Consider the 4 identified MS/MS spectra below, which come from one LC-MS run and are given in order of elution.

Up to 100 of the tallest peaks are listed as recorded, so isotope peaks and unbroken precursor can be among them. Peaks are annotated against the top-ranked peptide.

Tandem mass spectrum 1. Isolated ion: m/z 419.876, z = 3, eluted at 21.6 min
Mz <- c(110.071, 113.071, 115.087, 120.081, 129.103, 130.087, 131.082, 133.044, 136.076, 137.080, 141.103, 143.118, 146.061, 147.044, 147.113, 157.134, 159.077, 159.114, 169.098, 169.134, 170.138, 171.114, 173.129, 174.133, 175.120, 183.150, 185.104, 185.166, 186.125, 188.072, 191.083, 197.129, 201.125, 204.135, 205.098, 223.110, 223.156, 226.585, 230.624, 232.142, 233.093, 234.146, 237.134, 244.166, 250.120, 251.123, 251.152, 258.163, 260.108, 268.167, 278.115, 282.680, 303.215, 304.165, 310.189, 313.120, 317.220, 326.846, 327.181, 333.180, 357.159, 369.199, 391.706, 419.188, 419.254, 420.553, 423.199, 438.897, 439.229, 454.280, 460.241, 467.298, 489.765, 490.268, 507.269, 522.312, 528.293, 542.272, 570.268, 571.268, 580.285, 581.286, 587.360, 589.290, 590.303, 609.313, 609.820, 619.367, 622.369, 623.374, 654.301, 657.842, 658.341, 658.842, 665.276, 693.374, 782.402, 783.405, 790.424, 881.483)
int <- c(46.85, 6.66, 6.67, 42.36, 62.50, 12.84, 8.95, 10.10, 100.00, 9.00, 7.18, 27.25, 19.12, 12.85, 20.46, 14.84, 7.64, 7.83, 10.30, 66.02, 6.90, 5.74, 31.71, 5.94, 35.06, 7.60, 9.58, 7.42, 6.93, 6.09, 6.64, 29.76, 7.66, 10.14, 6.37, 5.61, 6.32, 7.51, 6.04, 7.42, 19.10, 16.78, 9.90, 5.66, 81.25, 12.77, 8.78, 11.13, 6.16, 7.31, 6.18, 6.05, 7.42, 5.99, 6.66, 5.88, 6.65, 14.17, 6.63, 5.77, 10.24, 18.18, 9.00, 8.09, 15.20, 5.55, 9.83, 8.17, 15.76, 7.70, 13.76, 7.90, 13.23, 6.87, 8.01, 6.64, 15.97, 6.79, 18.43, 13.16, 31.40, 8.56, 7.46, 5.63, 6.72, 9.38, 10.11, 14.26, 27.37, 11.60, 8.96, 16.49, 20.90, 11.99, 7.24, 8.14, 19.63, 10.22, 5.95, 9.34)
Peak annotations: 129.103: y(1)-H2O+; 110.071: imm(H); 120.081: imm(F); 147.113: y(1)+; 570.268: b(5)+; 234.146: y(2)+; 460.241: y(4)+; 571.268: b(5)+ isotope; 130.087: y(1)-NH3+; 237.134: b(2)+; 423.199: b(4)+; 542.272: a(5)+; 230.624: y(4)++; 589.290: y(5)+
Shortlist:
  HVADFVEPESK [high, 99%]
Formula: C56H84N14O19
Probably co-isolated: NYPVC[+57.0215]PAHLGK, charge 3, m/z 419.21; its peaks: 204.135: y(2)+; 278.115: b(2)+; 317.220: y(3)+; 454.280: y(4)+; 622.369: y(6)+; 782.402: y(7)+

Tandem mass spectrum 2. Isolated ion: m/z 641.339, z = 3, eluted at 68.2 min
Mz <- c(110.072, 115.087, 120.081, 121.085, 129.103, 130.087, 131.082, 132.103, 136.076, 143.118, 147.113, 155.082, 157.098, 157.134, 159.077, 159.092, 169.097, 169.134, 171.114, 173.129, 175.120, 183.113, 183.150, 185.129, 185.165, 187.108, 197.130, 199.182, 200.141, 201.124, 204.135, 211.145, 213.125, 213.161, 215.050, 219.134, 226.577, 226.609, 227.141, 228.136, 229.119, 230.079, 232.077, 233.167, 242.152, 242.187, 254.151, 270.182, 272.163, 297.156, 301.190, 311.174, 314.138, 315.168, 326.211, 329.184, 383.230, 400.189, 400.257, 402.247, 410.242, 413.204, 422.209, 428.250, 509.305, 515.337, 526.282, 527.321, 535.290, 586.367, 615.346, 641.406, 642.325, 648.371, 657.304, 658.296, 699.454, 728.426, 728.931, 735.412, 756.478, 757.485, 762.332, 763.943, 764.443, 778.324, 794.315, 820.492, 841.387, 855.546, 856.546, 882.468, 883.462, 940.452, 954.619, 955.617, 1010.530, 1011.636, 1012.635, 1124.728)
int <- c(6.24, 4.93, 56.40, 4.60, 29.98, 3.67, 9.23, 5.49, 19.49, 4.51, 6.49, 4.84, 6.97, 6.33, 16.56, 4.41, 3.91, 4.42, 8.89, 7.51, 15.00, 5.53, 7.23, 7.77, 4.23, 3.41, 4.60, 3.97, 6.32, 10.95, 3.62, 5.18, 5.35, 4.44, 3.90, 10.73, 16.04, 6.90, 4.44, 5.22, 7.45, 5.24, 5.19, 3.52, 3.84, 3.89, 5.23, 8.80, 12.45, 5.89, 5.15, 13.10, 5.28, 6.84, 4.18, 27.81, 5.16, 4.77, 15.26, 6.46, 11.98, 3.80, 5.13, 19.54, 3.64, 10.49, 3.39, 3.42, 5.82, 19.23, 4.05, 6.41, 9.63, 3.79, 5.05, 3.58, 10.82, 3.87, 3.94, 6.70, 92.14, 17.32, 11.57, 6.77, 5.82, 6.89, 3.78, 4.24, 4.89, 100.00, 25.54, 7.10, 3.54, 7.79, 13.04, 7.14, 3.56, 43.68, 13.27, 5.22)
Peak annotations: 120.081: imm(F); 129.103: a(2)+; 882.468: y(8)+; 157.098: b(2)+; 735.412: y(7)+; 147.113: y(1)+; 535.290: y(5)+; 254.151: b(3)+; 422.209: y(4)+; 121.085: imm(F) isotope; 648.371: y(6)+; 130.087: y(1)-NH3+; 204.135: y(2)+; 1010.530: y(9)+; 187.108: y(2)-NH3+
Shortlist:
  GVPLC[+57.0215]SAQVQFSLLSMGK [high, 99%]
Formula: C84H140N22O25S2

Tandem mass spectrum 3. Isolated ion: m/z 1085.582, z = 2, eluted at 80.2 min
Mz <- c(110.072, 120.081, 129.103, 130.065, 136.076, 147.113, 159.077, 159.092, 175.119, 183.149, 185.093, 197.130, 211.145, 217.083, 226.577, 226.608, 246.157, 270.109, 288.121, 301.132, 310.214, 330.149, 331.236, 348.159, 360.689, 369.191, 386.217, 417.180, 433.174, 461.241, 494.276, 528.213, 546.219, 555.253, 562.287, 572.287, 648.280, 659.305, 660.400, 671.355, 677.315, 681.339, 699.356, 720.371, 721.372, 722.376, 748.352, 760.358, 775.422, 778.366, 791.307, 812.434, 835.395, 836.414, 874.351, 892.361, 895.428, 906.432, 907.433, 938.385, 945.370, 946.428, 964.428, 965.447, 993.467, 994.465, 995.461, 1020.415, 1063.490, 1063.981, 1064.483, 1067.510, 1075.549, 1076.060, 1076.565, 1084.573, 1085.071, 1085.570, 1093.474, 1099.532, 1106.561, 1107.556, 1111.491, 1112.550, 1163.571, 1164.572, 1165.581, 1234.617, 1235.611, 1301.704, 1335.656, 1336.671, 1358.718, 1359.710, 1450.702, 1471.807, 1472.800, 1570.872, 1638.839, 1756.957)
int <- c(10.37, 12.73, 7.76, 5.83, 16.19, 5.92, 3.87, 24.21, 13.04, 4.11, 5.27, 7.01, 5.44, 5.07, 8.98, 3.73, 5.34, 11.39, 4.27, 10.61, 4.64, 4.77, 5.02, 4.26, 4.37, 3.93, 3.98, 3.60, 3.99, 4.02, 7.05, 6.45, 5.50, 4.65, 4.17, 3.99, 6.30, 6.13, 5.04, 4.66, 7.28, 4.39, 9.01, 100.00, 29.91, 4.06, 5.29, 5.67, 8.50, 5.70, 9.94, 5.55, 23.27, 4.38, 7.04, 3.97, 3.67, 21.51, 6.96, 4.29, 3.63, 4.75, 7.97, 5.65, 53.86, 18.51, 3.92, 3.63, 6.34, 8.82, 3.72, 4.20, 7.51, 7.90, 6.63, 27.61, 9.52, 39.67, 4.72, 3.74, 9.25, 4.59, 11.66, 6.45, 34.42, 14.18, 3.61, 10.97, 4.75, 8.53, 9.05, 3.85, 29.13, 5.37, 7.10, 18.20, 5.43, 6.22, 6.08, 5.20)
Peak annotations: 1358.718: y(13)+; 159.092: imm(W); 1471.807: y(14)+; 301.132: b(3)+; 699.356: b(7)+; 1301.704: y(12)+; 775.422: y(7)+; 129.103: y(1)-H2O+; 1570.872: y(15)+; 147.113: y(1)+; 812.434: b(8)+; 1472.800: y(14)+ isotope; 1359.710: y(13)+ isotope; 1756.957: y(17)+; 660.400: y(6)+; 331.236: y(3)+; 671.355: y(13)-NH3++; 681.339: b(7)-H2O+
Shortlist:
  WGGLGEVLGGNELIDSEIAIK [high, 99%]
Formula: C97H156N24O32

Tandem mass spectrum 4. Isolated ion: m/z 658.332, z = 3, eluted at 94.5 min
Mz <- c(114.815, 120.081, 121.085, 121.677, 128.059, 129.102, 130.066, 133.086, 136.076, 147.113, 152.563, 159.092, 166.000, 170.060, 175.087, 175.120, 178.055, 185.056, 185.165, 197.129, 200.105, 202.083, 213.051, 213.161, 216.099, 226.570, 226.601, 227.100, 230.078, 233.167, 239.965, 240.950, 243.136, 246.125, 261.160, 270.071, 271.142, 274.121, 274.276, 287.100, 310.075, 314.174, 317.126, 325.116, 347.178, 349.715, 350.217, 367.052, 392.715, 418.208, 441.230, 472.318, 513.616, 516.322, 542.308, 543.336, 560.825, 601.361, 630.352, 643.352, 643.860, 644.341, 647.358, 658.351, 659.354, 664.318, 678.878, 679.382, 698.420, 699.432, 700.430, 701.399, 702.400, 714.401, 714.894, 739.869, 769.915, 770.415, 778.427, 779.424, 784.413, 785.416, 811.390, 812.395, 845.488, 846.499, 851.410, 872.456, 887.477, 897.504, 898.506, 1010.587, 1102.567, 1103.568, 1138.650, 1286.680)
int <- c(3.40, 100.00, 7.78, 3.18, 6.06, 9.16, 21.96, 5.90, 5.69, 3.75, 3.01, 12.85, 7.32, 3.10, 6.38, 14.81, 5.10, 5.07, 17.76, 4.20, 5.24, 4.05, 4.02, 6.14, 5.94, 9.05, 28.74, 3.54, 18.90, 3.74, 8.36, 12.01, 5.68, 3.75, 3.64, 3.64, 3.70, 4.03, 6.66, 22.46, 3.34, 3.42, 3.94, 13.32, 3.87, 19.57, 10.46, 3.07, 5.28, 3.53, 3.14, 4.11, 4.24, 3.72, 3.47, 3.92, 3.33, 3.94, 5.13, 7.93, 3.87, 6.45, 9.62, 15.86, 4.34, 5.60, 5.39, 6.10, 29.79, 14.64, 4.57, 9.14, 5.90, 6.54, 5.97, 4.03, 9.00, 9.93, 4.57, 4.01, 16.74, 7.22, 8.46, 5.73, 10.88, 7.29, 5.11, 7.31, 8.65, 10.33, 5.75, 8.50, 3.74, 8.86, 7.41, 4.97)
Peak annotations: 120.081: imm(F); 287.100: b(3)+; 230.078: b(2)+; 784.413: y(6)+; 175.120: y(1)+; 897.504: y(7)+; 770.415: y(13)-NH3++ isotope; 647.358: y(5)+; 769.915: y(13)-NH3++; 1010.587: y(8)+; 643.352: y(10)++; 121.085: imm(F) isotope; 1138.650: y(9)+; 872.456: y(15)++; 785.416: y(6)+ isotope; 714.401: y(12)++; 679.382: y(11)++ isotope; 898.506: y(7)+ isotope; 678.878: y(11)++; 392.715: y(6)++; 778.427: y(13)++; 202.083: a(2)+; 213.051: b(2)-NH3+; 643.860: y(10)++ isotope; 516.322: y(4)+; 271.142: int(QAA); 270.071: b(3)-NH3+; 418.208: int(QAAF); 560.825: y(9)-H2O++
Shortlist:
  DNGMQAAFQLLHMVLER [high, 99%]
Formula: C85H137N25O25S2

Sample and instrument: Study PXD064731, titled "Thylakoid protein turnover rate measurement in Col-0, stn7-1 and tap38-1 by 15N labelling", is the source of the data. This sample is of Arabidopsis thaliana origin. The study asks how state transitions affect thylakoid protein turnover in Arabidopsis. In vivo 15N labelling was used to measure turnover rates in wild type Col-0 and in stn7-1 and tap38-1 knockout mutants, which are locked in State I and State II respectively. Only two wild-type runs, at labelling time points T0 and T1, are present here. The sample: strain: Col-0; genotype: wild type; treatment: 15N metabolic labelling. Digestion was done with trypsin. MS instrument: Orbitrap Exploris 240 | fragmentation: HCD.